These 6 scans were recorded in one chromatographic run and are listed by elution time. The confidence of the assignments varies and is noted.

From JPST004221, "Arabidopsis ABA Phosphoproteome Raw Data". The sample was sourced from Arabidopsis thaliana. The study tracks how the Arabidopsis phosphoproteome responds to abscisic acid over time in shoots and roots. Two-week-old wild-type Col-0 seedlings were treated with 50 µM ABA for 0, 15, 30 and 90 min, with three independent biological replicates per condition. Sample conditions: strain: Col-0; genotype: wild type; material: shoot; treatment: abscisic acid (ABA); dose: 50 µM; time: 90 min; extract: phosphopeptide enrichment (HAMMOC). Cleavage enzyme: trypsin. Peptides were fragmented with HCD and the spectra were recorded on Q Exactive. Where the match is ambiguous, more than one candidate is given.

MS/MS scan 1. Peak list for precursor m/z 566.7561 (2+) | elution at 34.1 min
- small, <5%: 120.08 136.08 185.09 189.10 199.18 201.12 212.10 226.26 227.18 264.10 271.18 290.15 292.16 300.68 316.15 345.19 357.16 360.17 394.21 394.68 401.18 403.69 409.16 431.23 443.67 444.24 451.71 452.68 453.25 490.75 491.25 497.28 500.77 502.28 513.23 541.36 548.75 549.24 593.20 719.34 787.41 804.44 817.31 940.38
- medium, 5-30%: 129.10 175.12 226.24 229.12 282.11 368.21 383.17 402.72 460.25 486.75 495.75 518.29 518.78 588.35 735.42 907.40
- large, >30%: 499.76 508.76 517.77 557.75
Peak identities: 175.12 is y1 +R; 290.15 is y2 +D; 460.25 is y4 +GL; 588.35 is y5 +K; 735.42 is y6 +F; 368.21 is y6 2+; 451.71 is y7 2+ +S(ph); 804.44 is y7-H3PO4; 402.72 is y7-H3PO4 2+; 453.25 is y8-H3PO4 2+; 940.38 is b8-H2O; 517.77 is precursor-H3PO4 2+; 557.75 is precursor-H2O 2+; 201.12 is LD-CO internal; 229.12 is LD internal; 120.08 is immonium F
Peptide call: ETS(ph)FKGLDR (0.99)

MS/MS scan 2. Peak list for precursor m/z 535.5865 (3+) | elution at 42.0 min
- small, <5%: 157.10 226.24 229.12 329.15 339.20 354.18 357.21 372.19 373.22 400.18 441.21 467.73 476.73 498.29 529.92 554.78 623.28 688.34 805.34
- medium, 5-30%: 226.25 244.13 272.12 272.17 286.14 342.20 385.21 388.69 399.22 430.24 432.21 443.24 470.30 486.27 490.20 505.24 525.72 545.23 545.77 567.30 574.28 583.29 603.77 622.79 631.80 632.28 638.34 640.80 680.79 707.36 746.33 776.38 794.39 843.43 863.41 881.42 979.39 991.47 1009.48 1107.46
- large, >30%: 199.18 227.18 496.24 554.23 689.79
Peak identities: 272.17 is y2 +PR; 373.22 is y3 +T; 430.24 is y4 +G; 567.30 is y5 +H; 638.34 is y6 +A; 805.34 is y7 +S(ph); 979.39 is y9 +SS; 490.20 is y9 2+; 525.72 is y10 2+ +A; 1107.46 is y11 +G; 554.23 is y11 2+; 603.77 is y12 2+ +V; 689.79 is y14 2+ +DG; 746.33 is y15 2+ +L; 227.18 is b2 +LL; 342.20 is b3 +D; 399.22 is b4 +G; 498.29 is b5 +V; 707.36 is y7-H3PO4; 354.18 is y7-H3PO4 2+; 794.39 is y8-H3PO4; 881.42 is y9-H3PO4; 441.21 is y9-H3PO4 2+; 476.73 is y10-H3PO4 2+; 1009.48 is y11-H3PO4; 505.24 is y11-H3PO4 2+; 545.23 is y11-H2O 2+; 554.78 is y12-H3PO4 2+; 583.29 is y13-H3PO4 2+; 640.80 is y14-H3PO4 2+; 680.79 is y14-H2O 2+; 199.18 is a2; 470.30 is a5; 157.10 is GV internal; 229.12 is LD internal; 272.12 is DGV internal; 286.14 is LDG internal; 329.15 is DGVG internal; 385.21 is LDGV internal
Peptide call: LLDGVGASSS(ph)AHGTPR (0.98)

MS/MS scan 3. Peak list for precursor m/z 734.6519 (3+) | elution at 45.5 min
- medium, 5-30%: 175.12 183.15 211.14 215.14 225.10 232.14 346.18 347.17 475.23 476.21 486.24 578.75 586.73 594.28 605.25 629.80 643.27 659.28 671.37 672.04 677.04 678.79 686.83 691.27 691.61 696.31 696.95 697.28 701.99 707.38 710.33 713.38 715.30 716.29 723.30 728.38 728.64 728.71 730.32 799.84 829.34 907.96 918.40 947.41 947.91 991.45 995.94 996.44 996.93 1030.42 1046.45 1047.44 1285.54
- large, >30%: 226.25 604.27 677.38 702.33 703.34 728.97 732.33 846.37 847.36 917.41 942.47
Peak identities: 175.12 is y1 +R; 232.14 is y2 +G; 346.18 is y3 +N; 475.23 is y4 +E; 604.27 is y5 +E; 732.33 is y6 +Q; 846.37 is y7 +N; 917.41 is y8 +A; 1046.45 is y9 +E; 696.95 is y18 3+; 211.14 is b2 +LP; 710.33 is b6; 578.75 is b10 2+; 1285.54 is b11 +E; 643.27 is b11 2+; 678.79 is b12 2+ +A; 799.84 is b14 2+ +NQ; 715.30 is y6-NH3; 829.34 is y7-NH3; 947.41 is y17-H3PO4 2+; 995.94 is y18-H3PO4 2+; 594.28 is b11-H3PO4 2+; 629.80 is b12-H3PO4 2+; 686.83 is b13-H3PO4 2+; 183.15 is a2; 701.99 is precursor-H3PO4 3+; 728.64 is precursor-H2O 3+; 728.97 is precursor-NH3 3+; 702.33 is precursor-H3PO4 3+ isotope; 947.91 is y17-H3PO4 2+ isotope; 996.44 is y18-H3PO4 2+ isotope
Peptide call: LPGS(ph)FKETSEEANQEENGR (0.65); alternatively LPGSFKETS(ph)EEANQEENGR (0.20); alternatively LPGSFKET(ph)SEEANQEENGR (0.15)

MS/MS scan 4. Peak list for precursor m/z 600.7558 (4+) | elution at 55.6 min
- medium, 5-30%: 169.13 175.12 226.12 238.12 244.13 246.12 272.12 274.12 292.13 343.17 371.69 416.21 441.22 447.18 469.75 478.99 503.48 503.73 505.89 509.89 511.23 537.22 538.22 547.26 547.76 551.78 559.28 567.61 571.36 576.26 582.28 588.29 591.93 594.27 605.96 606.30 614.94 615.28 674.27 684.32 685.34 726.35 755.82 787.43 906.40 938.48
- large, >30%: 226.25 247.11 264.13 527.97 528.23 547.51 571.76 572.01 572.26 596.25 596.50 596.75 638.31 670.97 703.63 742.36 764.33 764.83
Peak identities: 175.12 is y1 +R; 441.22 is y3 +HE; 588.29 is y4 +F; 685.34 is y5 +P; 343.17 is y5 2+; 742.36 is y6 +G; 371.69 is y6 2+; 938.48 is y8 +PV; 469.75 is y8 2+; 591.93 is y14 3+; 703.63 is y17 3+ +PAS(ph); 527.97 is y17 4+; 292.13 is b2 +QY; 274.12 is b2-H2O; 264.13 is a2; 576.26 is precursor-H3PO4 4+; 596.25 is precursor-H2O 4+; 596.50 is precursor-NH3 4+; 511.23 is PFHE internal; 572.26 is DRYH internal; 528.23 is y17 4+ isotope; 596.75 is precursor-NH3 4+ isotope
Peptide call: QYPAS(ph)PDRYHS(ph)PVGPFHER (0.80); alternatively QYPAS(ph)PDRY(ph)HSPVGPFHER (0.05); alternatively something unlisted (0.15)

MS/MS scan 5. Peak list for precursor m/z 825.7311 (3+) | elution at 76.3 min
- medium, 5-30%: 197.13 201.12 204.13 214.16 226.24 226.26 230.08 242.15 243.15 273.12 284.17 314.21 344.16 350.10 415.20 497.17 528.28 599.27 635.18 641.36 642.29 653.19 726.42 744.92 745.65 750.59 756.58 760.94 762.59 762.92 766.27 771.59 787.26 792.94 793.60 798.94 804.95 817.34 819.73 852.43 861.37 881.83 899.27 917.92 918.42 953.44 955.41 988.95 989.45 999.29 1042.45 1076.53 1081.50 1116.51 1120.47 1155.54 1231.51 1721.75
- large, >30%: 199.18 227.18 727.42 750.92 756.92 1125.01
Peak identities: 284.17 is y2 +HK; 642.29 is y5 +END; 852.43 is y7 +PI; 1120.47 is y9 +TS(ph); 1721.75 is y15; 861.37 is y15 2+; 917.92 is y16 2+ +I; 953.44 is y17 2+ +A; 988.95 is y18 2+ +A; 1081.50 is y20 2+ +GQ; 1125.01 is y21 2+ +S; 227.18 is b2 +IL; 314.21 is b3 +S; 641.36 is b7; 1231.51 is y10-NH3; 1116.51 is y21-NH3 2+; 199.18 is a2; 819.73 is precursor-H2O 3+; 242.15 is AIG internal; 273.12 is SGQ internal; 344.16 is SGQA internal; 918.42 is y16 2+ isotope; 989.45 is y18 2+ isotope
Peptide call: ILSGQAAIGSETVQTS(ph)PIENDHK (0.85); alternatively ILSGQAAIGSETVQT(ph)SPIENDHK (0.05)

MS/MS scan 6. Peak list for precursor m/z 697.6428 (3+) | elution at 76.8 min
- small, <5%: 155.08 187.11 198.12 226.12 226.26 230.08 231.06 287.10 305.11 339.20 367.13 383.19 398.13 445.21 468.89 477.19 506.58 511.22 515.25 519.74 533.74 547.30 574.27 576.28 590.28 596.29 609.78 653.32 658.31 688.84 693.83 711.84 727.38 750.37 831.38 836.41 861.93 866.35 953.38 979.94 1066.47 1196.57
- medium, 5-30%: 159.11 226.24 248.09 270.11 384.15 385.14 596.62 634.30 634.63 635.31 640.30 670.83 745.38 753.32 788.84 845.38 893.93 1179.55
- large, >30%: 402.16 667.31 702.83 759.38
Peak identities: 609.78 is y10 2+; 693.83 is y12-H3PO4 2+; 750.37 is y13-H3PO4 2+
Peptide call: FSATSLVS(ph)GIDFISFS(ph)PR (0.15); alternatively MASSDDPAPENNHVS(ph)VLAR isolated at M+1 (0.10); alternatively FSATSLVSGIDFIS(ph)FS(ph)PR (0.10); alternatively FSATSLVS(ph)GIDFIS(ph)FSPR (0.10); alternatively something unlisted (0.55)